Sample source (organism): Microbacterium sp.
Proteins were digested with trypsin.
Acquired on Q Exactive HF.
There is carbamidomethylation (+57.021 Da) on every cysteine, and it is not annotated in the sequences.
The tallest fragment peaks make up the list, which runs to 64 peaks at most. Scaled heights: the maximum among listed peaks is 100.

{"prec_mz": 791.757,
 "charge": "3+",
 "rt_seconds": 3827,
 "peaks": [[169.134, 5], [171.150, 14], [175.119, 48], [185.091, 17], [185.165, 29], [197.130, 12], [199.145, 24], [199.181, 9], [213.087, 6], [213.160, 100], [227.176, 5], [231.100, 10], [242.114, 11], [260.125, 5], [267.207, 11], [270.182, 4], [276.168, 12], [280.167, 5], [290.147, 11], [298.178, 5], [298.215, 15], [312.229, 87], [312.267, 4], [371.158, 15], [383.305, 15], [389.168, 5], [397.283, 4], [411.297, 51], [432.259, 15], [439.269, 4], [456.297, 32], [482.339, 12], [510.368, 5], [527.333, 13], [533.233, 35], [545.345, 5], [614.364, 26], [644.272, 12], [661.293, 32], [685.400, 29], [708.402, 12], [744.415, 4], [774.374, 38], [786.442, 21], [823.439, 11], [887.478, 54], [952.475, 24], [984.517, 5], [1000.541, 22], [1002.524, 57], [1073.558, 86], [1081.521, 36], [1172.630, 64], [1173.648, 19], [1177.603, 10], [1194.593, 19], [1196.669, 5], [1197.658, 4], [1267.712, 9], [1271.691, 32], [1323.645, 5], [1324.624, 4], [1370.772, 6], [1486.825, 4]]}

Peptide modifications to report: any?
None.

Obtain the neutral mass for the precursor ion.
Applying (m/z − 1.00728) × 3 yields 2372.249 Da.

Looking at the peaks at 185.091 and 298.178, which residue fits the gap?
The peaks are 113.087 apart, matching leucine or isoleucine (L/I) with residue mass 113.084.

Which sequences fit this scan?
SPLTHADRIDAPVLLLQGGEDR
Match confidence: high

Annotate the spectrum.
y1 +R 175.119, y2 +D 290.147, y5 +GGE 533.233, y6 +Q 661.293, y7 +L 774.374, y9 +LL 1000.541, y11 +PV 1196.669, y12 +A 1267.712, b2 +SP 185.091, b3 +L 298.178, b11 1177.603, b14 +PVL 1486.825, y6-17 644.272, b3-18 280.167, a3 270.182